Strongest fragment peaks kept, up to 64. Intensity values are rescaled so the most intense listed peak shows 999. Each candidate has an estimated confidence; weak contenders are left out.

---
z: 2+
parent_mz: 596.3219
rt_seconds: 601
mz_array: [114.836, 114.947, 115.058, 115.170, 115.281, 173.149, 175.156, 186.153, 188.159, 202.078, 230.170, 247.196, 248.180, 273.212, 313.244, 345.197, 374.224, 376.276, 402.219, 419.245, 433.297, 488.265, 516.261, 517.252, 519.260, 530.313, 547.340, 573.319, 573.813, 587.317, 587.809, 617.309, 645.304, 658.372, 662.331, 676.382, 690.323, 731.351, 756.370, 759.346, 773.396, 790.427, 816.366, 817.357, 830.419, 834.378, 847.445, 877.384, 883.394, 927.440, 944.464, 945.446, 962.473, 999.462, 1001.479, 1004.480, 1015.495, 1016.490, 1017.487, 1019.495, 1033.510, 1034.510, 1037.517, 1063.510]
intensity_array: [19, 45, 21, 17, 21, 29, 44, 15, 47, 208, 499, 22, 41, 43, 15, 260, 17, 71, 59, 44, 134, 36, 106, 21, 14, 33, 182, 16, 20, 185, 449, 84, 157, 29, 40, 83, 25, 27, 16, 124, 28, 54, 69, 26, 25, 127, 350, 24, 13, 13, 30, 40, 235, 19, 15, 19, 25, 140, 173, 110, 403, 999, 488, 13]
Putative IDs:
- [TMT6plex]-DGNENGK[TMT6plex]: 0.99
Modifications: a TMT 6/10/11-plex tag on the N-terminus and a TMT 6/10/11-plex tag on K7
Matched intensity: 45%
Bond coverage: 6 of 6
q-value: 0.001
Stretches of unproven order: none
Interpreted peaks:
whole tag: 230.170
b(1): 345.197
a(2): 374.224
y(1): 376.276
b(2): 402.219
y(2): 433.297
a(3): 488.265
b(3): 516.261
y(3)-NH3: 530.313
y(3): 547.340
precursor-H2O 2+: 587.317
precursor-NH3 2+: 587.809
a(4): 617.309
b(4): 645.304
y(4)-H2O: 658.372
y(4): 676.382
a(5): 731.351
b(5): 759.346
y(5)-NH3: 773.396
y(5): 790.427
b(6): 816.366
y(6)-NH3: 830.419
y(6): 847.445

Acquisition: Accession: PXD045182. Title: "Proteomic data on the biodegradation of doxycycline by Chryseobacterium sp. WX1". Organism(s): Chryseobacterium sp. P567. The digestion used trypsin. Note that the data were acquired on Orbitrap Exploris 480 with HCD fragmentation.